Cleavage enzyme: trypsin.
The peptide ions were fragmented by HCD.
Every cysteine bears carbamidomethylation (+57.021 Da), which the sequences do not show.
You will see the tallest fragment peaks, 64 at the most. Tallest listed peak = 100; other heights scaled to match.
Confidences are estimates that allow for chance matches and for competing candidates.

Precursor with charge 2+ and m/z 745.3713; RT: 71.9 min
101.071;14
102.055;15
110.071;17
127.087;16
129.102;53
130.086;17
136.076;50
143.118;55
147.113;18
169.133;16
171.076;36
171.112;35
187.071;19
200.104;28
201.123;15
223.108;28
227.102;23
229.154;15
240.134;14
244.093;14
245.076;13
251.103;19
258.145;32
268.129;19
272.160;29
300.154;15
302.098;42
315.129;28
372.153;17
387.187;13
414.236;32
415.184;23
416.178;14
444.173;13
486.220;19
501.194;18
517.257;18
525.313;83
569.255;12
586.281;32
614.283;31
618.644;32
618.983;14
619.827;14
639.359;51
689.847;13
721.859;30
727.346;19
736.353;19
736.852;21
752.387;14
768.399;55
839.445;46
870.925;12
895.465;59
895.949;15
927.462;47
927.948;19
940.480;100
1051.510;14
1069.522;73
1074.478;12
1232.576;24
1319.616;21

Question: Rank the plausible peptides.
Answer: GLSYETAENPRPVG
Certainty: probable, 90%

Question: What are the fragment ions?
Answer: y(3) 272.160, y(5) 525.313, y(6) 639.359, y(7) 768.399, y(8) 839.445, y(9) 940.480, y(10) 1069.522, y(11) 1232.576, y(12) 1319.616, b(2) 171.112, b(3) 258.145, y(10)-H2O 1051.510, b(3)-H2O 240.134, a(2) 143.118, precursor-H2O++ 736.353, precursor-NH3++ 736.852, internal-LS 201.123, internal-SY-CO 223.108, internal-EN 244.093, internal-SY 251.103, internal-AEN 315.129, internal-TAEN 416.178, imm(E) 102.055, imm(Y) 136.076

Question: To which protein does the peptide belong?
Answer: Reticulon-1 (RTN1, Q16799), residues 365 to 378.

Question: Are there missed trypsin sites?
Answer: Zero missed sites.

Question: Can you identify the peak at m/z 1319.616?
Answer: m/z 1319.616 is assigned as y(12), that is, the last 12 residues (SYETAENPRPVG), charge 1+.

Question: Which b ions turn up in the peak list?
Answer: b2 and b3.